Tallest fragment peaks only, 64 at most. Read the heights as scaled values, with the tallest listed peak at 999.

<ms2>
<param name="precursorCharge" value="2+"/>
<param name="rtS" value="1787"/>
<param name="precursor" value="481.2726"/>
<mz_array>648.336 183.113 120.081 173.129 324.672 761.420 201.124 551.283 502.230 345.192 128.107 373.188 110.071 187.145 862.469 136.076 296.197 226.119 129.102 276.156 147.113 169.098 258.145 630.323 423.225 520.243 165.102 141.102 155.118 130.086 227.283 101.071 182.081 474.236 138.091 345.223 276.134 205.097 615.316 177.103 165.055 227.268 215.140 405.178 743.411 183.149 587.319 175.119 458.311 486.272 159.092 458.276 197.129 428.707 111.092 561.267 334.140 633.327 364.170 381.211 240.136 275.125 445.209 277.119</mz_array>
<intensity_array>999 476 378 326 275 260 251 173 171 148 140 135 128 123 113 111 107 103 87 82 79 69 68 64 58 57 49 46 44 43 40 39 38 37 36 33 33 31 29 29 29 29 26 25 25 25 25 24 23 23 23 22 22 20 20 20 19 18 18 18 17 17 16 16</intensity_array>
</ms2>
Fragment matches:
| m/z | ion |
|---|---|
| 120.081 | F immonium |
| 129.102 | y1-H2O |
| 130.086 | y1-NH3 |
| 141.102 | int(PA-CO) |
| 147.113 | y1 |
| 169.098 | int(PA) |
| 173.129 | a2 |
| 177.103 | int(GF-CO) |
| 183.113 | b2-H2O |
| 187.145 | int(TL-CO) |
| 197.129 | int(TL-H2O) |
| 201.124 | b2 |
| 205.097 | int(GF) |
| 215.140 | int(TL) |
| 226.119 | int(PAG) |
| 258.145 | y2-H2O |
| 276.134 | int(AGF) |
| 276.156 | y2 |
| 277.119 | int(FE) |
| 296.197 | b3-H2O |
| 324.672 | y6²⁺ |
| 334.140 | int(GFE) |
| 373.188 | int(PAGF) |
| 381.211 | y7²⁺ |
| 405.178 | int(AGFE) |
| 423.225 | y3 |
| 502.230 | int(PAGFE) |
| 551.283 | y5 |
| 630.323 | y6-H2O |
| 648.336 | y6 |
| 743.411 | y7-H2O |
| 761.420 | y7 |
| 862.469 | y8 |
Interpretation: VTLPAGFEK
Confidence: 99%
Chemical formula: C45H72N10O13 | Monoisotopic mass: 960.5280 Da | Bonds covered: 7 of 8 | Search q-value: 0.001 | Observed mass: 960.531 Da | Termini: one end was not made by the enzyme | Order not fixed by the main ion series: A5-G6

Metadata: enzyme=trypsin. The peptide ions were fragmented by HCD.